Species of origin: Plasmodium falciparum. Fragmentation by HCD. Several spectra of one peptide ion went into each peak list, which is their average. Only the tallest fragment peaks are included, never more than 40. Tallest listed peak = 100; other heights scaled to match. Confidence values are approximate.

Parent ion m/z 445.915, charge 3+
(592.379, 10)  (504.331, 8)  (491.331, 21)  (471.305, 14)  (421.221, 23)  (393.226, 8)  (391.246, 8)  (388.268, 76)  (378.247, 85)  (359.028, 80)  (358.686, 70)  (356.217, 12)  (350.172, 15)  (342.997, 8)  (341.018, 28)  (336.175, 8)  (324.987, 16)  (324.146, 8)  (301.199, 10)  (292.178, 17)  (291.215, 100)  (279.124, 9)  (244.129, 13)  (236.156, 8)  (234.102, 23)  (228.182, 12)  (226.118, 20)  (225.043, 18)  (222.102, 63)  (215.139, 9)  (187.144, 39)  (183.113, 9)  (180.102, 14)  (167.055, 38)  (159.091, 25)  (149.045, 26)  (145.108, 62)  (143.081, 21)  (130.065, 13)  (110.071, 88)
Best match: [iTRAQ4plex]-FEWHTLSK[iTRAQ4plex]
Est. probability: 99%
Lower-ranked matches: none
Elemental formula: C58[13C]6H94N14[15N]2O15; Matched intensity: 40%; Order taken from the database: W3-H4
Labelled peaks:
(592.379, 10) [y4]  (504.331, 8) [unknown]  (491.331, 21) [y3]  (471.305, 14) [unknown]  (421.221, 23) [b2]  (393.226, 8) [a2]  (391.246, 8) [unknown]  (388.268, 76) [unknown]  (378.247, 85) [y2]  (359.028, 80) [unknown]  (358.686, 70) [unknown]  (356.217, 12) [y5-H2O^2]  (350.172, 15) [unknown]  (342.997, 8) [unknown]  (341.018, 28) [unknown]  (336.175, 8) [unknown]  (324.987, 16) [unknown]  (324.146, 8) [unknown]  (301.199, 10) [unknown]  (292.178, 17) [b1]  (291.215, 100) [y1]  (279.124, 9) [unknown]  (244.129, 13) [unknown]  (236.156, 8) [unknown]  (234.102, 23) [unknown]  (228.182, 12) [unknown]  (226.118, 20) [unknown]  (225.043, 18) [unknown]  (222.102, 63) [unknown]  (215.139, 9) [unknown]  (187.144, 39) [unknown]  (183.113, 9) [unknown]  (180.102, 14) [unknown]  (167.055, 38) [unknown]  (159.091, 25) [imm. W]  (149.045, 26) [unknown]  (145.108, 62) [cleaved tag]  (143.081, 21) [unknown]  (130.065, 13) [unknown]  (110.071, 88) [imm. H]